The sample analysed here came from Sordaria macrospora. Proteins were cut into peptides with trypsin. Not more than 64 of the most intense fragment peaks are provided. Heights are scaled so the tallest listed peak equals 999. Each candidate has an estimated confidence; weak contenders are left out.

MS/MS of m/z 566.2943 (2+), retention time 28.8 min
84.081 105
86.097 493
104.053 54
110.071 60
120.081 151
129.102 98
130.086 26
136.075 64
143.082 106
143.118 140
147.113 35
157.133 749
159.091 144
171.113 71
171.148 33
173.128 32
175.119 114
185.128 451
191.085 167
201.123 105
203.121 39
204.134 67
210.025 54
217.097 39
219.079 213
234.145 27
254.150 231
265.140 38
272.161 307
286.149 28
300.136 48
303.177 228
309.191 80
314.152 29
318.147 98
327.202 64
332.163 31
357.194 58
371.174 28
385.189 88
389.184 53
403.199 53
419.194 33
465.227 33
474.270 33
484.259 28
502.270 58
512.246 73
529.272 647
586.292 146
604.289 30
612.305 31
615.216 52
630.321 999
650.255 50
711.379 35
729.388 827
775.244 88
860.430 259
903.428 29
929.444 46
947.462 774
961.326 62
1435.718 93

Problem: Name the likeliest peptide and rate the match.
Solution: ALSMVTPEQR, 99%

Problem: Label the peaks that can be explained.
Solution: 86.10 immonium L/I, 104.05 immonium M, 157.13 a2, 173.13 LS-CO internal, 175.12 y1, 185.13 b2, 191.09 SM-CO internal, 201.12 LS internal, 219.08 SM internal, 254.15 b3-H2O, 272.16 b3, 286.15 y2-NH3, 300.14 SMV-H2O internal, 303.18 y2, 314.15 LSM-H2O internal, 318.15 SMV internal, 332.16 LSM internal, 385.19 b4-H2O, 403.20 b4, 419.19 SMVT internal, 465.23 y8-H2O^2, 484.26 b5-H2O, 502.27 b5, 512.25 y4-NH3, 529.27 y4, 612.31 y5-H2O, 630.32 y5, 711.38 y6-H2O, 729.39 y6, 860.43 y7, 929.44 y8-H2O, 947.46 y8

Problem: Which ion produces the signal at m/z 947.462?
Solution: m/z 947.462 is identified as y8, representing the last 8 residues (SMVTPEQR), charge 1+.

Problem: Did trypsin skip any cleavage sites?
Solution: No missed cleavages.

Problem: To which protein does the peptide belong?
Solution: Farnesyl diphosphate synthase (SMACR_03244, A0A8S9A2J7), residues 266 to 275.